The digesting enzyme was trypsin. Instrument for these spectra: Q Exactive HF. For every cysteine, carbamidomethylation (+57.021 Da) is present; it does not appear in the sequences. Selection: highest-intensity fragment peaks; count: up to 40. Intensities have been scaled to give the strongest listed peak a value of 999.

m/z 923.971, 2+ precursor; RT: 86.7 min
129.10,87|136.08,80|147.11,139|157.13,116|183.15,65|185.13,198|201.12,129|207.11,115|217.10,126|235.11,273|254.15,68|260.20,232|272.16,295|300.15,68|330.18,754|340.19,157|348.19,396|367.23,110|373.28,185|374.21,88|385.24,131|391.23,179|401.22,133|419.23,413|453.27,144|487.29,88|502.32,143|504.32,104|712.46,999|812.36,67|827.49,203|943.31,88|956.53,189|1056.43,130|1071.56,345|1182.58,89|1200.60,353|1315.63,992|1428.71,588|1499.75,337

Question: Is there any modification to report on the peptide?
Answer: Modifications to report: none.

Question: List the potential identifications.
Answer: {"FSLALDEDEDPLEILK": "99%"}

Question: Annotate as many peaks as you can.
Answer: 129.10 is y1-H2O | 147.11 is y1 | 157.13 is internal LA-CO | 185.13 is internal LA | 201.12 is internal SL | 207.11 is a2 | 217.10 is b2-H2O | 235.11 is b2 | 254.15 is internal SLA-H2O | 260.20 is y2 | 272.16 is internal SLA | 300.15 is internal ALD | 330.18 is b3-H2O | 340.19 is internal PLE | 348.19 is b3 | 373.28 is y3 | 385.24 is internal SLAL | 391.23 is a4 | 401.22 is b4-H2O | 419.23 is b4 | 453.27 is internal PLEI | 502.32 is y4 | 712.46 is y6 | 827.49 is y7 | 956.53 is y8 | 1071.56 is y9 | 1182.58 is y10-H2O | 1200.60 is y10 | 1315.63 is y11 | 1428.71 is y12 | 1499.75 is y13

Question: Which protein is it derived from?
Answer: Hyaluronan/mRNA-binding protein domain-containing protein (A0A7M7TB10), residues 13 to 28 (other genes whose proteins hold it: 5).